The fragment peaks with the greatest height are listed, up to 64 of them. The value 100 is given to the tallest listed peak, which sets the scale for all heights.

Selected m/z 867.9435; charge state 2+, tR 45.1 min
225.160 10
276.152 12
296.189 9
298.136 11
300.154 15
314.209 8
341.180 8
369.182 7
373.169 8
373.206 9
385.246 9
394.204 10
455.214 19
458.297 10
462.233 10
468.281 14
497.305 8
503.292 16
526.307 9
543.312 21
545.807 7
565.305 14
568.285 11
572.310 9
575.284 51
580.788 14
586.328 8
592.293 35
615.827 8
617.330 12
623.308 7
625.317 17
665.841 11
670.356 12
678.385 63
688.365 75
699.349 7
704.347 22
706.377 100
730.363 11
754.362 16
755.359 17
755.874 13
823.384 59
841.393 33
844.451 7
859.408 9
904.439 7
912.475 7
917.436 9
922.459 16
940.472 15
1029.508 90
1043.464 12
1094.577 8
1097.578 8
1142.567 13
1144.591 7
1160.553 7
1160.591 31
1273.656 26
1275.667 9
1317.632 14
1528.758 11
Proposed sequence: LSLATGYPDLELGESVA
Conf.: 99%
Other contenders: none
Calculated mass: 1733.8723 Da; Matched intensity: 48%; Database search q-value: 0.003; From protein: Riboflavin synthase (CCNA_00930, A0A0H3C6P4); Position in protein: 25-41; Organism: Caulobacter vibrioides; Residues the ladder does not order: L1-L3, T5-G6, P8-L10, G13-E14, S15-A17
Annotation: y3 at 276.152, y7 at 704.347, y10 at 1029.508, b3 at 314.209, b4 at 385.246, b6 at 543.312, b7 at 706.377, b11 at 1160.591, b12 at 1273.656, b5-H2O at 468.281, b7-H2O at 688.365, b11-H2O at 1142.567, b15-H2O at 1528.758, a7 at 678.385, internal ELG at 300.154, internal GESV at 373.169, internal SLAT at 373.206, internal PDLE at 455.214, internal PDLELG at 625.317

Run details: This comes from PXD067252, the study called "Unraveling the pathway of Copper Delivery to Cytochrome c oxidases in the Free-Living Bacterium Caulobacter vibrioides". Source organism: Caulobacter vibrioides NA1000. The sample: strain: NA1000; material: whole cells. enzyme=trypsin. The instrument was timsTOF Pro.